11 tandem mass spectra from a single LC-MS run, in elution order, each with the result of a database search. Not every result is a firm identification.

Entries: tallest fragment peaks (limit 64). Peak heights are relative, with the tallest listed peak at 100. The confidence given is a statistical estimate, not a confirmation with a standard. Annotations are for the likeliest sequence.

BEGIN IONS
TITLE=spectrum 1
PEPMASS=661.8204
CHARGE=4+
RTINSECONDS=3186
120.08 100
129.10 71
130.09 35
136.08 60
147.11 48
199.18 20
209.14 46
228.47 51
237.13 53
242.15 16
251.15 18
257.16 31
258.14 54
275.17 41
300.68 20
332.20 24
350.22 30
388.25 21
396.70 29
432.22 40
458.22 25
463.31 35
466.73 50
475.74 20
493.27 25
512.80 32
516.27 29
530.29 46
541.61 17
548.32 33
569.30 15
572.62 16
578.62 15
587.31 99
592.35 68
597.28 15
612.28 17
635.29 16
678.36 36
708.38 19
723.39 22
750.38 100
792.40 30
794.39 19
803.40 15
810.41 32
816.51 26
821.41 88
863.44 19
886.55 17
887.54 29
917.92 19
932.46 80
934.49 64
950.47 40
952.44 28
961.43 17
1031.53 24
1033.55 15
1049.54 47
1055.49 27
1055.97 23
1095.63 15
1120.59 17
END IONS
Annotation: y1 +K 147.11, y2 +Q 275.17, y3 +I 388.25, y5 +GF 592.35, b2 +HV 237.13, b3 +L 350.22, b4 +I 463.31, b5 2+ +H 300.68, b12 2+ 708.38, b14 2+ +CS(-h2o) 794.39, b15 3+ +Q 572.62, y1-H2O 129.10, y1-NH3 130.09, y2-H2O 257.16, y2-NH3 258.14, a2 209.14, imm(F) 120.08
Top candidate: HVLIHTGERPFQCS(-h2o)QCSM(ox)GFIQK
Confidence: possible, 45%
Could also be: HVLIHTGERPFQCSQCS(-h2o)M(ox)GFIQK (possible, 40%)

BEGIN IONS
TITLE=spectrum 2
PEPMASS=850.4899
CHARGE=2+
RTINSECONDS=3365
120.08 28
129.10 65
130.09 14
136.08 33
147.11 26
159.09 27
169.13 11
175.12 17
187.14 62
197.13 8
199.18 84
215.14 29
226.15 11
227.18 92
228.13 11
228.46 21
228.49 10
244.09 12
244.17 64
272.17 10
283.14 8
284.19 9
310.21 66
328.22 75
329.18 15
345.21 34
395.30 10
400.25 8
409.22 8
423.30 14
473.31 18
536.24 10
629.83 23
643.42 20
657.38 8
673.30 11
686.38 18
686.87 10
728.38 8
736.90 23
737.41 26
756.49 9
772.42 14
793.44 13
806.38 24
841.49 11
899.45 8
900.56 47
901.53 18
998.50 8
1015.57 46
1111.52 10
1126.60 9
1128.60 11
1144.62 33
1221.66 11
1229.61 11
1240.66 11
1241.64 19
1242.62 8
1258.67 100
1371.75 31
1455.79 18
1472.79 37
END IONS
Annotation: y1 +K 147.11, y2 +P 244.17, y3 +T 345.21, y4 +K 473.31, y6 +GL 643.42, y7 +L 756.49, y9 +GS 900.56, y10 +D 1015.57, y11 +E 1144.62, y12 +N 1258.67, y12 2+ 629.83, y13 +I 1371.75, y13 2+ 686.38, y14 +T 1472.79, y14 2+ 736.90, y15 2+ +L 793.44, b2 +IL 227.18, b3 +T 328.22, b14 1455.79, y1-H2O 129.10, y1-NH3 130.09, y11-H2O 1126.60, y12-H2O 1240.66, y12-NH3 1241.64, y14-NH3 2+ 728.38, b3-H2O 310.21, b4-H2O 423.30, a2 199.18, int LT-CO 187.14, int LT-H2O 197.13, int LT 215.14, int IN 228.13, int NE 244.09, int LGL 284.19
Top candidate: ILTINEDGSLGLKTPK selected as M+1
Confidence: confident, 99%
Species: Homo sapiens

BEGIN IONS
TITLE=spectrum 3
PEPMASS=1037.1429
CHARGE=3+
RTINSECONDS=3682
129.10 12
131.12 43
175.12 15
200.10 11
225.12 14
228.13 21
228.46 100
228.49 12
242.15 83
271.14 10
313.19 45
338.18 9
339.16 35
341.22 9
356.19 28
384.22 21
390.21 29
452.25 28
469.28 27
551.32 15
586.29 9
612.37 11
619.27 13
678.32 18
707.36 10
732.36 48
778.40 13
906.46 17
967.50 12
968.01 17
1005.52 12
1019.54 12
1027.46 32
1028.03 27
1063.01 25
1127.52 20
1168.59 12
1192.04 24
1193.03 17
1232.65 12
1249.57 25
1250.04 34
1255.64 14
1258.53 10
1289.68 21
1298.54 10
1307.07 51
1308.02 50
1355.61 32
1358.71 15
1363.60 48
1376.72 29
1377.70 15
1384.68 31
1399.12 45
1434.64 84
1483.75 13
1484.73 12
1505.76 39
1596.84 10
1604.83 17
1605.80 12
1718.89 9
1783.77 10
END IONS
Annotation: y1 +R 175.12, y4 +SAG 390.21, y7 +GGD 619.27, y8 +L 732.36, y15 1355.61, y15 2+ 678.32, y19 1783.77, y22 2+ +GGR 1027.46, y23 2+ +A 1063.01, y24 2+ +E 1127.52, y25 2+ +E 1192.04, y26 2+ +D 1249.57, y27 2+ +D 1307.07, y28 2+ +L 1363.60, y29 2+ +A 1399.12, y30 2+ +A 1434.64, b2 +LQ 242.15, b3 +A 313.19, b4 +A 384.22, y27-NH3 2+ 1298.54, b2-NH3 225.12, int QA 200.10, int LGG 228.13, int QAA 271.14
Top candidate: LQAALDDEEAGGRPAMEPGN(-nh3)GSLDLGGDSAGR
Confidence: unlikely, 35%

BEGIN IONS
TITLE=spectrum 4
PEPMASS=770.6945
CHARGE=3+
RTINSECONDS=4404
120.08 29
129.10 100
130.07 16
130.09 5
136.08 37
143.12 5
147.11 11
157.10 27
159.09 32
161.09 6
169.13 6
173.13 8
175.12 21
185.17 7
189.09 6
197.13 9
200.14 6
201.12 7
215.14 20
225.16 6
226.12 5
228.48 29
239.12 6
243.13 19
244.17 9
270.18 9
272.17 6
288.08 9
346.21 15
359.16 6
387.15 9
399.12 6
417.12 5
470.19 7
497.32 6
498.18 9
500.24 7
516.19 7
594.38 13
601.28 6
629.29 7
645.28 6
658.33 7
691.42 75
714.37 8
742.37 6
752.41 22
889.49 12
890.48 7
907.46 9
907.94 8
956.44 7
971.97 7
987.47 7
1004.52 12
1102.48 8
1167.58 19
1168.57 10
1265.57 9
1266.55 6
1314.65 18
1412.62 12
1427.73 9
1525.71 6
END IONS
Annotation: y1 +K 147.11, y2 +P 244.17, y4 +PR 497.32, y5 +P 594.38, y6 +P 691.42, y6 2+ 346.21, y8 +ES(ph) 987.47, y9 +D 1102.48, y10 +Y 1265.57, y11 +F 1412.62, y12 +L 1525.71, y16 2+ 956.44, b2 +GV 157.10, b3 +L 270.18, y1-NH3 130.09, y8-H3PO4 889.49, y9-H3PO4 1004.52, y10-H3PO4 1167.58, y11-H3PO4 1314.65, y12-H3PO4 1427.73, y12-H3PO4 2+ 714.37, y16-H3PO4 2+ 907.46, y17-H3PO4 2+ 971.97, a2 129.10, int LE-CO 215.14, int LE 243.13, int GDD 288.08, int GDDV 387.15, int EGDD 417.12, imm(F) 120.08, imm(Y) 136.08
Top candidate: GVLEGDDVLFYDES(ph)PPPRPK
Confidence: probable, 95%
Mass error: -0.0 ppm
Species: Homo sapiens

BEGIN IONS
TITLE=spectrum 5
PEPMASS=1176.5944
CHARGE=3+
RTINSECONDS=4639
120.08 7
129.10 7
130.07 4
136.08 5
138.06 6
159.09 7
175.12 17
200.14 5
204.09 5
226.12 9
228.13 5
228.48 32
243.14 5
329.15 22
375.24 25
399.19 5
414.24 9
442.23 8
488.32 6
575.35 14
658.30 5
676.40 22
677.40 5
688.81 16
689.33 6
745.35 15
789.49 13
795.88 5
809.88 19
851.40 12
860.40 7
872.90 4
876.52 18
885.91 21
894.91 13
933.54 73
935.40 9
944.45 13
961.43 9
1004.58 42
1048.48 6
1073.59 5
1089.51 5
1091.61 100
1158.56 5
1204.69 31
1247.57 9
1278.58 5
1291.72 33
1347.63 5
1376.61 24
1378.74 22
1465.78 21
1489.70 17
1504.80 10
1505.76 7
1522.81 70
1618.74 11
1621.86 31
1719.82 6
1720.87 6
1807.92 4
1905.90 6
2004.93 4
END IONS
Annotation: y1 +R 175.12, y3 +SL 375.24, y4 +L 488.32, y5 +S 575.35, y6 +T 676.40, y7 +L 789.49, y8 +S 876.52, y9 +G 933.54, y10 +A 1004.58, y11 +S 1091.61, y12 +I 1204.69, y13 +S 1291.72, y14 +S 1378.74, y15 +S 1465.78, y16 +G 1522.81, y17 +V 1621.86, b3 +VDN 329.15, b4 +I 442.23, b6 +SE 658.30, b10 1089.51, b12 +SA 1247.57, b13 +E 1376.61, b13 2+ 688.81, b14 +I 1489.70, b14 2+ 745.35, b15 +E 1618.74, b15 2+ 809.88, b16 +T 1719.82, b16 2+ 860.40, b18 +SV 1905.90, b19 +V 2004.93, y11-H2O 1073.59, y16-H2O 1504.80, y16-NH3 1505.76, b16-H2O 2+ 851.40, b17-H2O 2+ 894.91, b18-H2O 2+ 944.45, int NI-CO 200.14, int NI 228.13, int EI 243.14
Top candidate: VDNISESTDKSAEIETSVVGSSSISAGSLTSLSLR selected as M+1
Confidence: confident, 99%
Species: Homo sapiens

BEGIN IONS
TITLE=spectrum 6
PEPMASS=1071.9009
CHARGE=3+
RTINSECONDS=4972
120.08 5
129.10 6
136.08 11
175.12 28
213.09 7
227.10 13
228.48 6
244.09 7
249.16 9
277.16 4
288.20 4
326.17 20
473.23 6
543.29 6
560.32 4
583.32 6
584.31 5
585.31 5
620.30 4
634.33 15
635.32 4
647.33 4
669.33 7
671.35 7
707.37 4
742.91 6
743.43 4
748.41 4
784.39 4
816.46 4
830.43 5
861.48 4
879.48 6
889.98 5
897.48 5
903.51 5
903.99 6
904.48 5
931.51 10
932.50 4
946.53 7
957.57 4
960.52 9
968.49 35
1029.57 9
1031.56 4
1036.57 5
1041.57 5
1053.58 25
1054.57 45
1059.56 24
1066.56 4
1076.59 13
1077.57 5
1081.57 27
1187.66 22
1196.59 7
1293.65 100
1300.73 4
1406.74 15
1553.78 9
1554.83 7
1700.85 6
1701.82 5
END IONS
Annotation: y1 +R 175.12, y5 669.33, y8 +PTT 968.49, y9 +L 1081.57, y10 +D 1196.59, y11 +P 1293.65, y11 2+ 647.33, y12 +L 1406.74, y13 +F 1553.78, y14 +F 1700.85, y18 2+ 1077.57, b2 +YL 277.16, b5 +NSR 634.33, b8 +PSI 931.51, b9 +Q 1059.56, b10 +K 1187.66, b12 2+ +PE 707.37, b14 2+ +VF 830.43, b15 2+ +F 903.99, b16 2+ +L 960.52, b18 2+ +PD 1066.56, y5-H2O 2+ 326.17, b13-NH3 2+ 748.41, a2 249.16, a9 1031.56, int PD 213.09, int PE 227.10, imm(F) 120.08, imm(Y) 136.08
Top candidate: YLNSRPSIQKPEVFFLPDLPTTPYFSR selected as M+1
Confidence: confident, 99%
Species: Homo sapiens

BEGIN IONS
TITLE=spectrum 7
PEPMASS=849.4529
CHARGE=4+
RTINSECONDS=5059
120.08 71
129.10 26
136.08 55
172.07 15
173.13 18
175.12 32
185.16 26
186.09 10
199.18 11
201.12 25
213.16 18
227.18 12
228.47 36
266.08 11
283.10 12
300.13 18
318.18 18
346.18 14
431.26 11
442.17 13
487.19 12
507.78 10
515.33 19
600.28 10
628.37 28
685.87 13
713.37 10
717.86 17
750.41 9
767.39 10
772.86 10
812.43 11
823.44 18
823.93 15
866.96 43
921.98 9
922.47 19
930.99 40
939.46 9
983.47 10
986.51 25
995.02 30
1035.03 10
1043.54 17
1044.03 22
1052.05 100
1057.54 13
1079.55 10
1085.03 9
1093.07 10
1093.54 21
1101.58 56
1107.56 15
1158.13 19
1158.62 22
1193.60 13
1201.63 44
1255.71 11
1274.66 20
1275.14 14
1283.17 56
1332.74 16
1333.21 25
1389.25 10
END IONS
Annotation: y1 +R 175.12, y4 +QIV 515.33, y8 2+ 507.78, y10 +IK 1255.71, y10 2+ 628.37, y11 2+ +D 685.87, y13 2+ +FQ 823.44, y14 2+ +S 866.96, y15 2+ +Q 930.99, y16 2+ +Q 995.02, y17 2+ +N 1052.05, y18 2+ +V 1101.58, y19 2+ +L 1158.13, y20 2+ +S 1201.63, y21 2+ +Y 1283.17, y23 2+ +LV 1389.25, b2 +NG 172.07, b3 +Q 300.13, b10 1079.55, y15-H2O 2+ 921.98, y15-NH3 2+ 922.47, y16-NH3 2+ 986.51, y17-NH3 2+ 1043.54, y18-NH3 2+ 1093.07, b3-NH3 283.10, b5-NH3 487.19, b6-NH3 600.28, b7-NH3 713.37, b8-NH3 812.43, b12-NH3 1274.66, int SL-CO 173.13, int LV-CO 185.16, int GQ 186.09, int IL-CO 199.18, int SL 201.12, int LV 213.16, int IL 227.18, int GFI 318.18, int GFIL 431.26, imm(F) 120.08, imm(Y) 136.08
Top candidate: NGQGFILVYSLVNQQSFQDIKPMRDQIVR selected as M+1
Confidence: confident, 99%
Species: Homo sapiens

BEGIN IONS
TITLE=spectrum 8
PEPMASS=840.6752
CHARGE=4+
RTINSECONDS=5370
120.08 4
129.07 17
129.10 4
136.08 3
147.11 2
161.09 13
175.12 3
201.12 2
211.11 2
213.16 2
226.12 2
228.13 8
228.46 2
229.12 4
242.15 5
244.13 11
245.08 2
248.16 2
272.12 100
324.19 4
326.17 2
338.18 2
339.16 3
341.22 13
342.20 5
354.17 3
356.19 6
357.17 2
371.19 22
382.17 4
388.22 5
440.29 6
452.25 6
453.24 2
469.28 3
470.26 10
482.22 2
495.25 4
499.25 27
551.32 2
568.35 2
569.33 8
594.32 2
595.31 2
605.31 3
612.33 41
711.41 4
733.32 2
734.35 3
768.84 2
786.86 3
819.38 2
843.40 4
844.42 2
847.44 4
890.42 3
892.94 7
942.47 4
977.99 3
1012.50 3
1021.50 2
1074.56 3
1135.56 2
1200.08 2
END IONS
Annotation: y1 +K 147.11, y2 +T 248.16, y5 +VEE 605.31, y6 +E 734.35, y7 +L 847.44, b13 2+ 786.86, b14 2+ +L 843.40, b15 2+ +V 892.94, b16 2+ +V 942.47, b17 2+ +A 977.99, b18 2+ +S 1021.50, b20 2+ +LD 1135.56, b21 2+ +E 1200.08, y1-H2O 129.10, b18-H2O 2+ 1012.50, imm(Y) 136.08
Top candidate: AVSRYPEM(ox)LQEHDLVVASLDELLEVEETK selected as M+1
Confidence: probable, 90%
Species: Homo sapiens

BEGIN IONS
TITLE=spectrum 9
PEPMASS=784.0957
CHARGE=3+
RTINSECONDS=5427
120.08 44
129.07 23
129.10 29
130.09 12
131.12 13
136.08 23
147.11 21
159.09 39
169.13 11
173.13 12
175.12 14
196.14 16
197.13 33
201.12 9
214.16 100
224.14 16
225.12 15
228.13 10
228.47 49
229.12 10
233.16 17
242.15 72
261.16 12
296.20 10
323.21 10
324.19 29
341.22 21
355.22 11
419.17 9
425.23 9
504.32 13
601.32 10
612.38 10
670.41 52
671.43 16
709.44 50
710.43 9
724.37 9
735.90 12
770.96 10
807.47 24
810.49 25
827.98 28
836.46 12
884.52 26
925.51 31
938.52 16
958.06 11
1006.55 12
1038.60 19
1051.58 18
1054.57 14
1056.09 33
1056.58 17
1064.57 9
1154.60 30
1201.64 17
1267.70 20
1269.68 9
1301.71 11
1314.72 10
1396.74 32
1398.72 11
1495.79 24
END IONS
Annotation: y1 +K 147.11, y3 2+ +VV 173.13, y6 +PLD 670.41, y7 +H 807.47, y8 +M 938.52, y9 +L 1051.58, y10 +C 1154.60, y11 +I 1267.70, y12 +E 1396.74, y13 +V 1495.79, y21 2+ 1054.57, b2 +QI 242.15, b3 +V 341.22, y1-H2O 129.10, y1-NH3 130.09, b2-H2O 224.14, b2-NH3 225.12, b3-H2O 323.21, b3-NH3 324.19, b9-NH3 724.37, b10-H2O 836.46, b12-H2O 1064.57, a2 214.16, int AG 129.07, int VE-CO 201.12, int VAG 228.13, int VE 229.12
Top candidate: QIVAGGSAGLVEICLMHPLDVVK selected as M+1
Confidence: confident, 99%
Species: Homo sapiens

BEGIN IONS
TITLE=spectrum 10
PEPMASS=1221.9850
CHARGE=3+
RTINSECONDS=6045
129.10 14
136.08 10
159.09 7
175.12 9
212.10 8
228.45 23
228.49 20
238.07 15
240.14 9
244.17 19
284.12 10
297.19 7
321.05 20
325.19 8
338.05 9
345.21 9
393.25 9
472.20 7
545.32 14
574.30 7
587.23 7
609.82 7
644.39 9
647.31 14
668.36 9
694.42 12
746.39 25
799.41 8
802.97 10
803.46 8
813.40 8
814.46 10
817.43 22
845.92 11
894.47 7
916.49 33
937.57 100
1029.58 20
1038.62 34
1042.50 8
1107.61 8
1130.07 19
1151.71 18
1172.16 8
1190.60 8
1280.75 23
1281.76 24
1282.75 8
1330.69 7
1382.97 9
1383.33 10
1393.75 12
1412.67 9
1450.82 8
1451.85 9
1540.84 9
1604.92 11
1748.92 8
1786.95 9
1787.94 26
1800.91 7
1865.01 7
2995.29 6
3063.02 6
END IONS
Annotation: y2 +PK 244.17, y3 +T 345.21, y5 +SL 545.32, y6 +V 644.39, y9 +PPV 937.57, y10 +T 1038.62, y11 +L 1151.71, y12 +E 1280.75, y16 1604.92, y16 2+ 802.97, b7 647.31, b8 +V 746.39, b9 +A 817.43, b10 +V 916.49, b11 +I 1029.58, y1-H2O 129.10, b9-H2O 799.41, int GPG 212.10, int PGGL 325.19, int PPVV 393.25, int IQDD 472.20
Top candidate: KSGGSMVVAVIQDDLDLADSGPGGLELTPPVVSLTPK selected as M+1
Confidence: probable, 85%
Species: Homo sapiens

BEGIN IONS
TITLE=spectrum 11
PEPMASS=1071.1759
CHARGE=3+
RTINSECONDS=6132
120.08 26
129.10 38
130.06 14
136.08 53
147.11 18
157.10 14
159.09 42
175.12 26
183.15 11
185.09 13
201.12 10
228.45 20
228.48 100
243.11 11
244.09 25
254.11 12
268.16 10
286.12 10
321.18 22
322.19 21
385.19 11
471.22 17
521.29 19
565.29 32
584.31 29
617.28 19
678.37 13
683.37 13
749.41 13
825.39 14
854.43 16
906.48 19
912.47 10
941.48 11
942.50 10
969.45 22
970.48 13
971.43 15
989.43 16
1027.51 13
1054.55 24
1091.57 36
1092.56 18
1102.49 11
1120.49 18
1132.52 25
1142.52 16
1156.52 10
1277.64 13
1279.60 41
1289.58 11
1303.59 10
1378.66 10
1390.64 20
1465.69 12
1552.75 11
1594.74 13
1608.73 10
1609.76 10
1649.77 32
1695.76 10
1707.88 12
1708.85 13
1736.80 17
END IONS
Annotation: y1 +K 147.11, y7 854.43, y8 +D 969.45, y9 +Y 1132.52, y10 +F 1279.60, y11 +V 1378.66, y12 +S 1465.69, y14 +PS 1649.77, y14 2+ 825.39, y15 +S 1736.80, b10 989.43, b11 +M 1120.49, y1-H2O 129.10, b10-H2O 971.43, imm(F) 120.08, imm(Y) 136.08
Top candidate: DSLGGNCQTIMIAAVSPSSVFYDDTYNTLK selected as M+1
Confidence: probable, 90%
Species: Homo sapiens

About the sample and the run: This sample is of Homo sapiens origin. Conditions of this sample: strain: HEK-293T; material: nuclear extract; extract: mNeonGreen-Trap immunoprecipitation. Peptides were generated by digestion with trypsin. Instrument used: Orbitrap Exploris 480. Fragmentation used: HCD.